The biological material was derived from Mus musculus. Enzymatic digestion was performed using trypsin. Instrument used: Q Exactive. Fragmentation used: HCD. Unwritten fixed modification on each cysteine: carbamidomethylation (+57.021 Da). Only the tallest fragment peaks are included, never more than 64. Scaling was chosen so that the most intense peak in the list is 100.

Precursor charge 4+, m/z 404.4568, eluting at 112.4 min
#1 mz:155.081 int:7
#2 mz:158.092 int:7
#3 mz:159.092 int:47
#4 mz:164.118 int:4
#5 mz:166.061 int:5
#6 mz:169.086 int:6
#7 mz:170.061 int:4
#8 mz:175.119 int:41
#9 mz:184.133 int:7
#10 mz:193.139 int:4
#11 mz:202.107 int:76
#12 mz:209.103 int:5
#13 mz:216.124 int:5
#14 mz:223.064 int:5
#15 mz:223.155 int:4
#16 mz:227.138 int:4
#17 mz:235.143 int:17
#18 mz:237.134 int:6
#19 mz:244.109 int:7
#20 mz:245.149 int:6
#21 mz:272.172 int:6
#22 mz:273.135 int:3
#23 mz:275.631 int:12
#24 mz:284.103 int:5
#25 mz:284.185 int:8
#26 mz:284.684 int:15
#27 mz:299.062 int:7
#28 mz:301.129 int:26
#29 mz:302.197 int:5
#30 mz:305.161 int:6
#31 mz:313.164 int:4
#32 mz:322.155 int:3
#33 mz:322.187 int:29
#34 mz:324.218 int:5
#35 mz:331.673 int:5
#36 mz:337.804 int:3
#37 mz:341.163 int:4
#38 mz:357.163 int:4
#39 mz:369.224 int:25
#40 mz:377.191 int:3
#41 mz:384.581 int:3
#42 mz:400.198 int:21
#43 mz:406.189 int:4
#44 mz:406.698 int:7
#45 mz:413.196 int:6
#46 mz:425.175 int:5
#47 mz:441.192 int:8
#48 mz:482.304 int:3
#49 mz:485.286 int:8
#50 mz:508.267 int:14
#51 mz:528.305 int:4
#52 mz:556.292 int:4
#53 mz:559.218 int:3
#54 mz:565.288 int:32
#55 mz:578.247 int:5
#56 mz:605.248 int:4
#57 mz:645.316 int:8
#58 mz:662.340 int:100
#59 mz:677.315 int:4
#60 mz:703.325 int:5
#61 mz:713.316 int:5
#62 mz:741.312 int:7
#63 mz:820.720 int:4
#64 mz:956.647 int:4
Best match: VYHVGM(+15.99)HIPGWFR
P(correct): 0.99
Chemical formula: C77H107N21O16S | Error: +3.4 ppm | Bond coverage: 8 of 12 | Species: Mus musculus | Neutral mass: 1613.798 Da | Residues the ladder does not order: V1-H3, V4-G5, H7-I8
Peaks accounted for: 175.119 y1 | 322.187 y2 | 508.267 y3 | 565.288 y4 | 662.340 y5 | 331.673 y5^2 | 400.198 b3 | 556.292 b5 | 703.325 b6 | 158.092 y1-NH3 | 305.161 y2-NH3 | 645.316 y5-NH3 | 235.143 a2 | 155.081 int(PG) | 237.134 int(HV) | 244.109 int(GW) | 273.135 int(YH-CO) | 301.129 int(YH) | 341.163 int(PGW) | 441.192 int(HVGM(+15.99)) | 159.092 imm. W